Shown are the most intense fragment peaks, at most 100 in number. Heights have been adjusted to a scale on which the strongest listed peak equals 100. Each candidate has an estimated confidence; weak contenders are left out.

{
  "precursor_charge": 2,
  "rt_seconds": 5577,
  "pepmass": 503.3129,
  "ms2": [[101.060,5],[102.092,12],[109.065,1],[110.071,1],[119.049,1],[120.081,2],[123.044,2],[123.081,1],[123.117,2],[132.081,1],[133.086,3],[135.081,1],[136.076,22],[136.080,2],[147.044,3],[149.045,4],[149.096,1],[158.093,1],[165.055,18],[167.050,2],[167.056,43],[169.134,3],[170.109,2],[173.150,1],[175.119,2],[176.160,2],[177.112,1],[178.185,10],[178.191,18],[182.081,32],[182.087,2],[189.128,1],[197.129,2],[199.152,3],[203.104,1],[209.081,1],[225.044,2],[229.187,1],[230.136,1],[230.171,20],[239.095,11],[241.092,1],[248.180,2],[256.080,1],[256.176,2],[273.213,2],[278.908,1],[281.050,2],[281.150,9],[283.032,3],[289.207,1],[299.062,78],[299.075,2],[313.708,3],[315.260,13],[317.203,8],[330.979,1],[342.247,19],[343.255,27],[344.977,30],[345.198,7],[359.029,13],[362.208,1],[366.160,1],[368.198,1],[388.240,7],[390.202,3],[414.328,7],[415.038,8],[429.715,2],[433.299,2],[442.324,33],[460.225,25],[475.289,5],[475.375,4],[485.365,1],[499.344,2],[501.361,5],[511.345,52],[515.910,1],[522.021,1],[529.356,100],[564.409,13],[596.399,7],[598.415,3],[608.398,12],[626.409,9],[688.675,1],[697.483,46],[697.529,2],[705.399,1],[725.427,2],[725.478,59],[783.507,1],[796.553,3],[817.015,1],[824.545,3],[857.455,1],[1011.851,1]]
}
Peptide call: [+229.1629]-LVSPVVY 98%
Modifications: a TMT 6/10/11-plex tag on the N-terminus
Elemental formula: C46[13C]4H81N8[15N]O12
Monoisotopic mass: 1004.6109 Da
Explained intensity: 51%
Protein match: Neuropilin-1 (NRP1, O14786)
Species: Homo sapiens
Ion assignments:
182.08 → y1
281.15 → y2
343.26 → b1
442.32 → b2
529.36 → b3
626.41 → b4
725.48 → b5
824.55 → b6
362.21 → y3-H2O
511.35 → b3-H2O
608.40 → b4-H2O
315.26 → a1
414.33 → a2
501.36 → a3
598.42 → a4
697.48 → a5
796.55 → a6
169.13 → internal PV-CO
197.13 → internal PV
136.08 → immonium Y
230.17 → whole tag

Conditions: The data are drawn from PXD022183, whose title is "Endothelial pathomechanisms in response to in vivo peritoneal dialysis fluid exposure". The biological source of the sample is Homo sapiens. Protease used: trypsin. Data were collected with HCD fragmentation on Q Exactive.